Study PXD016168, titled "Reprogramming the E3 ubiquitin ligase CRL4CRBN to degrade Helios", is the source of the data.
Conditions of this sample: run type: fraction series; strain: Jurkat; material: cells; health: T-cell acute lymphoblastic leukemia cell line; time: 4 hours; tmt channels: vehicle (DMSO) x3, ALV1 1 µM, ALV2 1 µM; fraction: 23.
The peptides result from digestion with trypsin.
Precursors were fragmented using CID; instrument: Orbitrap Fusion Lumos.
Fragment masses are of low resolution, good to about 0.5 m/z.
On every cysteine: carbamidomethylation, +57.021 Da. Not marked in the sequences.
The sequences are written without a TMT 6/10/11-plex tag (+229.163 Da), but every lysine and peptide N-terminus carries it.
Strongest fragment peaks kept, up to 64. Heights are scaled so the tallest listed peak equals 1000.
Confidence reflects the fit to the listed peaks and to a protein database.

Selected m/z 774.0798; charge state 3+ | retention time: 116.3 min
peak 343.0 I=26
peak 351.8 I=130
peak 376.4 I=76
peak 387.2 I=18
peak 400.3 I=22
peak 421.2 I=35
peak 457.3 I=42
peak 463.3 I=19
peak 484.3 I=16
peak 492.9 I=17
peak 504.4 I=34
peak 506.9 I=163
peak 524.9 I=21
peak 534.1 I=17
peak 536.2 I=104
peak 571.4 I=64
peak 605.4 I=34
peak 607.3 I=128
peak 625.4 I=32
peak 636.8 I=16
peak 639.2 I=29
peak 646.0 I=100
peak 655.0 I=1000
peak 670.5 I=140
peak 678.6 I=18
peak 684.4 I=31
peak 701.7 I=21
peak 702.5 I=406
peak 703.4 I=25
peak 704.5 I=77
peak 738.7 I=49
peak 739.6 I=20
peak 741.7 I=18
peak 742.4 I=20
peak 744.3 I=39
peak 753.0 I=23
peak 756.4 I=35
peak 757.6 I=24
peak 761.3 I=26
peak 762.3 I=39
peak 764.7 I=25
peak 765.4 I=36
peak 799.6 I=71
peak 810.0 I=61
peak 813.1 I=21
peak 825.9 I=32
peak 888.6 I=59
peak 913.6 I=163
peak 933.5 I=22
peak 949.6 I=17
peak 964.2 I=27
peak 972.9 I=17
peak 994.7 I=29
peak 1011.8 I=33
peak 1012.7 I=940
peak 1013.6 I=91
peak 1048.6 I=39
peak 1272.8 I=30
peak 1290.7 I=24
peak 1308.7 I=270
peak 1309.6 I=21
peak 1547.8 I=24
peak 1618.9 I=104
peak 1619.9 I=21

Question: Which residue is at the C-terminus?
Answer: The residue is lysine (K).

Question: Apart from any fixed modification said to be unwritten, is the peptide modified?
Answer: No modifications to list.

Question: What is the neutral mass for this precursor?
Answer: 2319.218 Da, obtained as 3 × (m/z − 1.00728).

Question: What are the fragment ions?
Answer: 376.4: y1, 504.4: y2, 605.4: y3, 702.5: y4, 351.8: y4 2+, 888.6: y6, 1048.6: y7, 524.9: y7 2+, 1308.7: y9, 655.0: y9 2+, 704.5: y10 2+, 571.4: b3, 670.5: b4, 799.6: b5, 913.6: b6, 1012.7: b7, 506.9: b7 2+, 1272.8: b9, 1547.8: b11, 1618.9: b12, 810.0: b12 2+, 1290.7: y9-H2O, 646.0: y9-H2O 2+, 994.7: b7-H2O, 765.4: b11-H2O 2+, 964.2: b15-H2O 2+, 703.4: y4 M+1, 1013.6: b7 M+1, 1309.6: y9 M+1, 1619.9: b12 M+1

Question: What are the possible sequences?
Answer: DLLVENVPYCDAPTQK
Estimated confidence: confident, 99%

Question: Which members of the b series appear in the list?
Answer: b3, b4, b5, b6, b7, b9, b11 and b12.

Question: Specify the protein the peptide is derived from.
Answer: Complex III assembly factor LYRM7 (LYRM7, Q5U5X0), residues 88 to 103.

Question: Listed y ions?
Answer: y1, y2, y3, y4, y6, y7, y9 and y10.

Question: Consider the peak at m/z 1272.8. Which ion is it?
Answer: Identity of m/z 1272.8: b9 - the first 9 residues (DLLVENVPY), charge 1+.